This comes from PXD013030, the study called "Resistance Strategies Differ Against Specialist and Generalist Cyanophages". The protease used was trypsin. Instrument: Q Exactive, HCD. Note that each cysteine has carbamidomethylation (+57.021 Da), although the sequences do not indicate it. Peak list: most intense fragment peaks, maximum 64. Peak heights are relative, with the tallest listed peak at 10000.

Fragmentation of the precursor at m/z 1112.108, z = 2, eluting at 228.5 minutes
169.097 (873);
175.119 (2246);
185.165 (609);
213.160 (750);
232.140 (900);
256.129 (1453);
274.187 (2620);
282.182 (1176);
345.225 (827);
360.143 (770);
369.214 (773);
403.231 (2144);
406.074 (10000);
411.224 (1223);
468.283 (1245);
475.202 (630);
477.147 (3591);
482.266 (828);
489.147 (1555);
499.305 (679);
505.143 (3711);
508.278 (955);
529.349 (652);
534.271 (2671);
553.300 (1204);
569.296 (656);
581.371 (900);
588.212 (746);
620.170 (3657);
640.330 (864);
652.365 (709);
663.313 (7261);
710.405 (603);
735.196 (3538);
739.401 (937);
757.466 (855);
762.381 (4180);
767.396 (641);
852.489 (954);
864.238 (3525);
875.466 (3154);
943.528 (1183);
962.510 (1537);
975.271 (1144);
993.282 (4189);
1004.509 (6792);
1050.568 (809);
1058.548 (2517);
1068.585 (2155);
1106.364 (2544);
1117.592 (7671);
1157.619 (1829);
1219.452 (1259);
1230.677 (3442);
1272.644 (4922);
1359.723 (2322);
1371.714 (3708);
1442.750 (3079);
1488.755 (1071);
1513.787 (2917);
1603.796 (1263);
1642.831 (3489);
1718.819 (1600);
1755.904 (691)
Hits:
  IVSPAIEAAVDVDADVEALLGR | 90%
Chemical formula: C97H163N25O34 | Calculated monoisotopic mass: 2222.1794 Da | Cleavages seen: 16 of 21 | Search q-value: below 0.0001 | Residues whose order the peaks leave open: I1-V2, P4-A5, A14-D15, V16-E17, A18-L19
Assigned peaks: y1 +R (175.12); y2 +G (232.14); y3 +L (345.23); y5 +AL (529.35); y7 +VE (757.47); y9 +AD (943.53); y10 +D (1058.55); y11 +V (1157.62); y12 +D (1272.64); y13 +V (1371.71); y14 +A (1442.75); y15 +A (1513.79); y16 +E (1642.83); y17 +I (1755.90); y19 2+ +PA (962.51); b2 +IV (213.16); b5 +SPA (468.28); b6 +I (581.37); b7 +E (710.41); b9 +AA (852.49); b3-H2O (282.18); a2 (185.17); internal SPA (256.13); internal SPAI (369.21); internal PAIE (411.22); internal PAIEA (482.27); internal PAIEAA (553.30)